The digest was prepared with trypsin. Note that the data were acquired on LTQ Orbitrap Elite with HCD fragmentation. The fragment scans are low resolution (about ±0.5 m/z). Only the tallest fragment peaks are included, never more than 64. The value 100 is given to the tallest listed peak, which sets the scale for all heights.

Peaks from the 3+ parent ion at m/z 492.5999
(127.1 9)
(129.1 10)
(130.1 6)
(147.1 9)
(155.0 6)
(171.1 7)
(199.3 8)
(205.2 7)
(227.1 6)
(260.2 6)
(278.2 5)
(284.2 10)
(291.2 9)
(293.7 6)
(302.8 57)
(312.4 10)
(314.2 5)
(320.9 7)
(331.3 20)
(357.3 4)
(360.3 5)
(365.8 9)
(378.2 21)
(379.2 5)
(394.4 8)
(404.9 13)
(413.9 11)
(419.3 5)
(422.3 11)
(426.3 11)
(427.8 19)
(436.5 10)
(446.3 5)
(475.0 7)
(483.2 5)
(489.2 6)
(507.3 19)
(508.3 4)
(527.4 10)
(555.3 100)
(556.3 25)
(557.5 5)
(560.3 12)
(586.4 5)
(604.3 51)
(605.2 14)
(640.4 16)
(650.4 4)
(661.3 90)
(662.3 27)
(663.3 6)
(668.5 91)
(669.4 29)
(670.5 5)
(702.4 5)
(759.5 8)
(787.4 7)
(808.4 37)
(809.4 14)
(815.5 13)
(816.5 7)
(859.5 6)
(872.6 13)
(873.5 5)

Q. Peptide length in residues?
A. 14 amino acid residues.

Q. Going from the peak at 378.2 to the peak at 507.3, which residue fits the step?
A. The match is glutamate (E): gap 129.1, residue mass 129.0.

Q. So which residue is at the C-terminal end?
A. Lysine, symbol K.

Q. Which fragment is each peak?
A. 555.3 is b5 | 668.5 is b6 | 661.3 is y7 | 302.8 is y6(2+) | 604.3 is y6 | 808.4 is y8 | 669.4 is b6 13C | 662.3 is y7 13C | 556.3 is b5 13C | 378.2 is y4 | 331.3 is y7(2+) | 427.8 is b8-H2O(2+) | 507.3 is y5 | 640.4 is a6 | 809.4 is y8 13C | 605.2 is y6 13C | 815.5 is b7 | 404.9 is y8(2+) | 872.6 is b8 | 426.3 is b4 | 527.4 is a5 | 129.1 is y1-H2O | 291.2 is y3 | 147.1 is y1 | 816.5 is b7 13C | 489.2 is y5-H2O | 379.2 is y4 13C | 873.5 is b8 13C | 586.4 is y6-H2O | 278.2 is b5(2+) | 508.3 is y5 13C | 650.4 is b6-H2O

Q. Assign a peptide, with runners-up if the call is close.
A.
1. GRIVEIFGPESSGK 99%

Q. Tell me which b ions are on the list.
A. b4, b5, b6, b7 and b8.

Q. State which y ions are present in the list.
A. y1, y3, y4, y5, y6, y7 and y8.